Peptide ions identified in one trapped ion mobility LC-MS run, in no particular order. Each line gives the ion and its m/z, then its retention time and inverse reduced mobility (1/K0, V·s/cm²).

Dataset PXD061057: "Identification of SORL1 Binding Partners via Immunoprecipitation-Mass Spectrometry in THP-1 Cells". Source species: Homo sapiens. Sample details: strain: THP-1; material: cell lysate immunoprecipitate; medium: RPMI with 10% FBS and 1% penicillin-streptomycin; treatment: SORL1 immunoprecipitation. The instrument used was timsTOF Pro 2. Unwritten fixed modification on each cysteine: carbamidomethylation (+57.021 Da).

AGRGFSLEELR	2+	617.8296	19.7	0.952
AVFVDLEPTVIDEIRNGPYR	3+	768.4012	36.8	0.984
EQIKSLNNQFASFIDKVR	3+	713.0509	30.0	0.941
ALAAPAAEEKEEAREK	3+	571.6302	8.3	0.845
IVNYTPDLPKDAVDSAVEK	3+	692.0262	23.7	0.847
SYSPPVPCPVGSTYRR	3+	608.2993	17.9	0.805
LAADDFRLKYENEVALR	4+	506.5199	24.5	0.846
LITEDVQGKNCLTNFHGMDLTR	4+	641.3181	25.4	0.950
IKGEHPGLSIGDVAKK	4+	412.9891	12.5	0.750
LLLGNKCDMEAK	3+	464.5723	14.3	0.778
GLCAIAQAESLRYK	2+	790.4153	22.1	1.117
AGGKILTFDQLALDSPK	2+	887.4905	28.1	1.211
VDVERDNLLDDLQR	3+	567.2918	24.8	0.786
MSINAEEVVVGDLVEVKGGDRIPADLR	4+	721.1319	35.3	0.950
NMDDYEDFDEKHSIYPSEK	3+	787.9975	19.0	0.930
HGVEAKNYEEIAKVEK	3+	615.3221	12.0	0.888
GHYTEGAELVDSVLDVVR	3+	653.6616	36.4	0.954
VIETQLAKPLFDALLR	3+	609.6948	38.3	0.888
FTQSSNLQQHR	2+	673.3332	6.9	0.971
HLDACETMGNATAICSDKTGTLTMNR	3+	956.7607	20.4	1.037
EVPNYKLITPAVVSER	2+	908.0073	24.9	1.101
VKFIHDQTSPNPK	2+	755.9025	9.3	1.034
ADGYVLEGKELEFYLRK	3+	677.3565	27.9	0.927
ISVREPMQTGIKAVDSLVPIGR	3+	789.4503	31.5	1.030
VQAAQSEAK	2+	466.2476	0.8	0.806